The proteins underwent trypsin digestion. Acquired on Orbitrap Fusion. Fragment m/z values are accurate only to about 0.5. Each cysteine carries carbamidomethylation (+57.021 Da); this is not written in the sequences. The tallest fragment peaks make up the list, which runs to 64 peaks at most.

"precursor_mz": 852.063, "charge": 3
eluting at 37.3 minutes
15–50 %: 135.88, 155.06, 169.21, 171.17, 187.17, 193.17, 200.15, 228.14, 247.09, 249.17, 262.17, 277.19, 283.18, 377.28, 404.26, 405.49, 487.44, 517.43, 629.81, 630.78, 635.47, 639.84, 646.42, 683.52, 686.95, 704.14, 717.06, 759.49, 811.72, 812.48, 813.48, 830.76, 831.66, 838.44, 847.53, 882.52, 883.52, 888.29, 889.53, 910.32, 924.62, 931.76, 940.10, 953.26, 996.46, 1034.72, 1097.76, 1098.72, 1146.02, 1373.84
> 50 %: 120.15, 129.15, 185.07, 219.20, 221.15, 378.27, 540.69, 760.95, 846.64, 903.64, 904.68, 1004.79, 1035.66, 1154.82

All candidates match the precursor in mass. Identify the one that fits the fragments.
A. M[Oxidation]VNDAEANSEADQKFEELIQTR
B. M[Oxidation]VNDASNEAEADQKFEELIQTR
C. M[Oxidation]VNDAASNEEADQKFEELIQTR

Answer: A
Ion types: b and y; matched: 15 for A, 13 for B and 12 for C.

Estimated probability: 99%
Peak assignments: 404.26 y3+; 517.43 y4+; 759.49 y6+; 888.29 y7+; 1035.66 y8+; 646.42 y10++; 704.14 y11++; 904.68 y15++; 940.10 y16++; 1004.79 y17++; 1097.76 y19++; 1154.82 y20++; 247.09 b2+; 487.44 y12-H2O+++; 219.20 a2+; 120.15 imm. F